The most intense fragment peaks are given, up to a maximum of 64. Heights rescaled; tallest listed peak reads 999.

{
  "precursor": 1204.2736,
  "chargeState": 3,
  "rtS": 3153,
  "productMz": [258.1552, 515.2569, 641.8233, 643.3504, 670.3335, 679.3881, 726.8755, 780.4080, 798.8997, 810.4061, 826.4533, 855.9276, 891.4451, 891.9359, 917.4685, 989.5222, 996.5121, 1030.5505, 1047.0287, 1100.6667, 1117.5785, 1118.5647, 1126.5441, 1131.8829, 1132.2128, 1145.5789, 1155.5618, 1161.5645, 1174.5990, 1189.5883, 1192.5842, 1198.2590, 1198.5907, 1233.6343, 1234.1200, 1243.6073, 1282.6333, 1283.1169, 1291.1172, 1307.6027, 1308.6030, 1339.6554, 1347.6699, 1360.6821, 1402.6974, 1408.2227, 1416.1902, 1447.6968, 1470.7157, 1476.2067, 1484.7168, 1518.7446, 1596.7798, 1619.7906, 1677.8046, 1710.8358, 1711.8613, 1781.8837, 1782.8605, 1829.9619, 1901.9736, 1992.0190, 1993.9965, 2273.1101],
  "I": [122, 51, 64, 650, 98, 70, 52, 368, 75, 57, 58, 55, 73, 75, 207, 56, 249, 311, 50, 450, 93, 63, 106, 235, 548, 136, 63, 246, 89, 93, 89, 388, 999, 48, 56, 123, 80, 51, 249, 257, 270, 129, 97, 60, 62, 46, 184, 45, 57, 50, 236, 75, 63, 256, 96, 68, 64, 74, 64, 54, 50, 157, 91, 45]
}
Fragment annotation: 258.16 is b2 | 641.82 is y11(2+) | 643.35 is y6 | 670.33 is y12(2+) | 679.39 is b7 | 726.88 is y13(2+) | 780.41 is y7 | 798.90 is y15(2+) | 810.41 is b15(2+) | 826.45 is b8 | 855.93 is y16(2+) | 891.45 is y17(2+) | 917.47 is y8 | 989.52 is b9 | 996.51 is y19(2+) | 1030.55 is y9 | 1047.03 is y20(2+) | 1117.58 is b10 | 1145.58 is y10 | 1174.60 is b11 | 1198.26 is parent-H2O(3+) | 1198.59 is parent-NH3(3+) | 1282.63 is y11 | 1291.12 is b25(2+) | 1339.66 is y12 | 1347.67 is b26(2+) | 1360.68 is b12 | 1416.19 is b27(2+) | 1447.70 is b13 | 1476.21 is b28-NH3(2+) | 1484.72 is b28(2+) | 1518.74 is b14 | 1596.78 is y15 | 1619.79 is b15 | 1710.84 is y16 | 1781.88 is y17 | 1992.02 is y19
Best candidate: RTPPAGVFYQGWSATPIANGSLGHDIHHPRGDAK
Probability correct: 99%
PTMs: none
Molecular formula: C161H240N50O46
Share of listed intensity explained: 64%
Neutral mass: 3609.799 Da
Residues the ladder does not order: R1-T2, P3-V7, P16-I17, G20-S21, P29-K34

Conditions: The protease here was trypsin. The peptide ions were fragmented by HCD; the mass spectrometer was Q Exactive HF-X.